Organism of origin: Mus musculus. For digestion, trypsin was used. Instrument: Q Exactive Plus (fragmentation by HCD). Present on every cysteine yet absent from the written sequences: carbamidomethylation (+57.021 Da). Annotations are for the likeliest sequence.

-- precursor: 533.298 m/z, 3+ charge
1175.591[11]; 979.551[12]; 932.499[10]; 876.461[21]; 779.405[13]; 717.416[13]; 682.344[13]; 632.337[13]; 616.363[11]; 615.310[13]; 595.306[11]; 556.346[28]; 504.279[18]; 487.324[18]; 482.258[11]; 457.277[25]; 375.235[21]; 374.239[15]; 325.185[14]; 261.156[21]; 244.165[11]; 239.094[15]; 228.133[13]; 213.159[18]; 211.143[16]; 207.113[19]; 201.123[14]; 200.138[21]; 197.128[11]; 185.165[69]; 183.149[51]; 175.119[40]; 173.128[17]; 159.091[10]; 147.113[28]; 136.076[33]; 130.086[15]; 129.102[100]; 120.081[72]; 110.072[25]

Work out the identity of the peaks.
129.102 y1-H2O, 130.086 y1-NH3, 147.113 y1, 185.165 a2, 213.159 b2, 244.165 y4^2, 261.156 y2, 325.185 int PIN, 374.239 y3, 487.324 y4, 616.363 y5, 717.416 y6, 932.499 y9, 1175.591 y11

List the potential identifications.
LVPINEGGTTELLNK
Posterior probability: 0.99

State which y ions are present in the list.
y1, y2, y3, y4, y5, y6, y9 and y11.

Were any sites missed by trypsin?
The peptide contains none.

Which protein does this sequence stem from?
Leucine zipper transcription factor-like protein 1 (Lztfl1, Q9JHQ5), residues 138 to 152.

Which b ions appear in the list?
b2.